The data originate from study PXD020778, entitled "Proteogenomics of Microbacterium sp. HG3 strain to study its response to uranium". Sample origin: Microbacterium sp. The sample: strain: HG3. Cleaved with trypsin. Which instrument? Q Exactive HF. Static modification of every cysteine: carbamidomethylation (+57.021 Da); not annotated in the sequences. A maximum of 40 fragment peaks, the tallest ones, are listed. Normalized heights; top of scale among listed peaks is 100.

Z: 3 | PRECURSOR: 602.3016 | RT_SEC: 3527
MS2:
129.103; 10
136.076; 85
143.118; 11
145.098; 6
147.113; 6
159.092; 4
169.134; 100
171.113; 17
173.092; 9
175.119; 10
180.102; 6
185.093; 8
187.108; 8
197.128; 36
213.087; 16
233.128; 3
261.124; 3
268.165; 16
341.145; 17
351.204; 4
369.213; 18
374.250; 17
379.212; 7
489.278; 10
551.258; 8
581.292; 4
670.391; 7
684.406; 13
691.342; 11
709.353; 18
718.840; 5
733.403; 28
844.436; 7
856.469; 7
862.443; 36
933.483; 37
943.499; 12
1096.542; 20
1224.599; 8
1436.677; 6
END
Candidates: {"PVATPDQYAEMLDRAK": "99%"}
Monoisotopic mass: 1803.8825 Da | Error: +0.2 ppm | Precursor neutral mass: 1803.883 Da
Peaks accounted for:
147.113	y1
374.250	y3
489.278	y4
733.403	y6
862.443	y7
933.483	y8
1096.542	y9
1224.599	y10
1436.677	y12
718.840	y12²⁺
197.128	b2
268.165	b3
369.213	b4
581.292	b6
709.353	b7
129.103	y1-H2O
844.436	y7-H2O
351.204	b4-H2O
691.342	b7-H2O
169.134	a2
143.118	int VA-CO
145.098	int AT-CO
171.113	int VA
173.092	int AT
185.093	int PD-CO
213.087	int PD
341.145	int PDQ
136.076	immonium Y